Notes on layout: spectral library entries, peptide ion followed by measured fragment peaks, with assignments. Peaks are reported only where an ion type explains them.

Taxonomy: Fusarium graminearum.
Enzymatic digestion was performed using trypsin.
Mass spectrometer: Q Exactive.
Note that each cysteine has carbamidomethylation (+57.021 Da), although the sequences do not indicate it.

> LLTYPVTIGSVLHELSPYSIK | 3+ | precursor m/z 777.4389
(169.1340 38) <int(PV-CO)> | (187.1442 8) <int(LT-CO)> | (197.1290 34) <int(PV)> |
(199.1810 92) <a2> | (215.1397 14) <int(LT)> | (227.1758 68) <b2> |
(237.1239 48) <int(TY-CO)> | (260.1978 8) <y2> | (261.1225 8) <int(YP)> |
(265.1181 13) <int(TY)> | (280.1665 29) <int(PVT-H2O)> | (298.1768 34) <int(PVT)> |
(310.2132 53) <b3-H2O> | (328.2242 32) <b3> | (347.2292 16) <y3> |
(348.1550 10) <int(SPY)> | (360.1924 12) <int(YPV)> | (411.2605 8) <int(PVTI)> |
(473.2763 13) <b4-H2O> | (537.2908 12) <y9^2> | (607.3444 43) <y5> |
(694.3791 27) <y6> | (715.3926 15) <y13^2> | (715.8882 16) <y13^2 13C> |
(771.9326 23) <y14^2> | (807.4601 20) <y7> | (822.4551 45) <y15^2> |
(871.9835 16) <y16^2> | (911.5079 15) <y17-H2O^2> | (920.5183 100) <y17^2> |
(936.5110 29) <y8> | (1002.0450 15) <y18^2> | (1052.5730 8) <y19^2> |
(1073.5656 42) <y9> | (1186.6572 32) <y10> | (1372.7538 14) <y12> |
(1411.7738 6) <y13-H2O> | (1429.7781 40) <y13> | (1542.8619 19) <y14> |
(1643.9058 22) <y15>
Confidence: 0.99